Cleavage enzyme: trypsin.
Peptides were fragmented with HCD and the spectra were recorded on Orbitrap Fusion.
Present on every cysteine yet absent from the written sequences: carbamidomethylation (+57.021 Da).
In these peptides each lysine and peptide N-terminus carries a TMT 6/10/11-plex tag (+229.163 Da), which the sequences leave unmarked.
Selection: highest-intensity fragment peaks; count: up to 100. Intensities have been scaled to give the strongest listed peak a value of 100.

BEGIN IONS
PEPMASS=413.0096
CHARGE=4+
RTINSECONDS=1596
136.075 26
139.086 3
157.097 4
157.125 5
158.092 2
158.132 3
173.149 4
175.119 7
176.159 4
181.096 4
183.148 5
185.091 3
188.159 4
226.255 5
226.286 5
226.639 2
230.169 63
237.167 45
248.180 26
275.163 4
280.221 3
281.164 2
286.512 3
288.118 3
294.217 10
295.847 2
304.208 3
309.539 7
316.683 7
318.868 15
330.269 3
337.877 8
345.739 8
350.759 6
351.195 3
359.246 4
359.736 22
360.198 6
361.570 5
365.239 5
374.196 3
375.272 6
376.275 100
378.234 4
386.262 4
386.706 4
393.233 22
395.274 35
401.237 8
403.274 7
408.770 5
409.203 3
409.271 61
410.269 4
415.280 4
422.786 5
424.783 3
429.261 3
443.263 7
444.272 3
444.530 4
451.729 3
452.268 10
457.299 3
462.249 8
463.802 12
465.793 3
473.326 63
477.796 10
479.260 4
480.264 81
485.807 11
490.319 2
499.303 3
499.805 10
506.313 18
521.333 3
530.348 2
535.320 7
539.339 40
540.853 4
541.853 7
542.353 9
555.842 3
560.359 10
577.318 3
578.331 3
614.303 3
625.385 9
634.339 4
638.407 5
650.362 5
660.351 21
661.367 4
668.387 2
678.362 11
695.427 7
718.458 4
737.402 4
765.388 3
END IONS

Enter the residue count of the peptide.
A total of 8 residues.

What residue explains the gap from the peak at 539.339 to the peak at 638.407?
Between the peaks lies a gap of 99.068, matching valine (V), for which the residue mass is 99.068.

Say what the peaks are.
Y immonium (136.075), cleaved tag (230.169), b1^2 (294.217), b4^3 (318.868), b5^3 (337.877), y1-17 (359.246), b2^2 (359.736), y1 (376.275), b3^2 (409.271), b4^2 (477.796), b5^2 (506.313), y2 (539.339), b6^2 (555.842), y3 (638.407), y4 (695.427)

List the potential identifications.
- KMVHGVYK (99%)

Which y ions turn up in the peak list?
y1, y2, y3 and y4.

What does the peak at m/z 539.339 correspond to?
You are looking at y2 at m/z 539.339, which corresponds to the last 2 residues (YK), charge 1+.

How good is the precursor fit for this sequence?
The calculated m/z comes out at 413.0099, for an error of -0.6 ppm.